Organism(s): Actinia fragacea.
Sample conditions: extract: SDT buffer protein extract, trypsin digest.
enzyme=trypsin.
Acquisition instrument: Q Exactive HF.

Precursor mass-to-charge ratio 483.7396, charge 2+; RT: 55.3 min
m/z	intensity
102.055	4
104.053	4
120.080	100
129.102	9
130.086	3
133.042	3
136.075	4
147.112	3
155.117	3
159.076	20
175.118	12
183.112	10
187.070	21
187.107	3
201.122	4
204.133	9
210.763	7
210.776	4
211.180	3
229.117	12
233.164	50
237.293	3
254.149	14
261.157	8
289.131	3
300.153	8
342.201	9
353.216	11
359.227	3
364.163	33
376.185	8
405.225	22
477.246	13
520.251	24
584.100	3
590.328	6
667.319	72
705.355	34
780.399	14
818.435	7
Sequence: DAIFDVMR
Probability: 0.99
Alternative assignments: none found
Elemental formula: C42H67N11O13S
Calculated mass: 965.4641 Da
Precursor error: +0.6 ppm
Matched intensity: 63%
Bonds covered: 5 of 7
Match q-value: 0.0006
From protein: Tubulin beta chain (LOC116296683, A0A6P8HZ83)
Measured neutral mass: 965.465 Da
Matched peaks:
| m/z | ion |
|---|---|
| 104.053 | imm(M) |
| 120.080 | imm(F) |
| 159.076 | a2 |
| 175.118 | y1 |
| 187.070 | b2 |
| 233.164 | IF-CO internal |
| 261.157 | IF internal |
| 289.131 | y2-NH3 |
| 300.153 | b3 |
| 376.185 | IFD internal |
| 405.225 | y3 |
| 520.251 | y4 |
| 667.319 | y5 |
| 780.399 | y6 |